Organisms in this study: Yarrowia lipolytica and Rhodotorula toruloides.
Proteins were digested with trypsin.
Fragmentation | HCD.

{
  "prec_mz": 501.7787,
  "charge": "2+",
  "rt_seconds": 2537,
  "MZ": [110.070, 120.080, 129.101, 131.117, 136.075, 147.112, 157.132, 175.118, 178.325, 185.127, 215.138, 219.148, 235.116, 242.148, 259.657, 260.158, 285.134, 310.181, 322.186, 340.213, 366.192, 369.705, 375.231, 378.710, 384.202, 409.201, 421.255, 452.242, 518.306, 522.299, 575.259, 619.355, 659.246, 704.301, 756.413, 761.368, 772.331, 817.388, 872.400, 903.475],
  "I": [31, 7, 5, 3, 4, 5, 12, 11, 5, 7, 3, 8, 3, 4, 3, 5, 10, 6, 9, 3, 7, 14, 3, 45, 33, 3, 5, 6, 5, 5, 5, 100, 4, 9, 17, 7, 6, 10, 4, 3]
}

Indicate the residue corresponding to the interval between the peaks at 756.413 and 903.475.
Spacing 147.062 -> phenylalanine (F), residue mass 147.068.

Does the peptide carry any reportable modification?
Negative.

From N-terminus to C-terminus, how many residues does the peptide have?
It contains 8 residues.

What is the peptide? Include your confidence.
VFHPFTVR - 99%

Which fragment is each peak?
imm(H) at 110.07; imm(F) at 120.08; y1 at 175.12; a2 at 219.15; internal HP at 235.12; internal FH at 285.13; y5 2+ at 310.18; b3-H2O at 366.19; y6-H2O 2+ at 369.71; y3 at 375.23; y6 2+ at 378.71; b3 at 384.20; y7 2+ at 452.24; y4 at 522.30; y5 at 619.36; y6 at 756.41; y7 at 903.48

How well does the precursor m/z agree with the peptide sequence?
Expected m/z 501.7796; deviation -1.8 ppm.

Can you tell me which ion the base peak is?
Assignment for m/z 619.355: y5, i.e. the last 5 residues (PFTVR), charge 1+.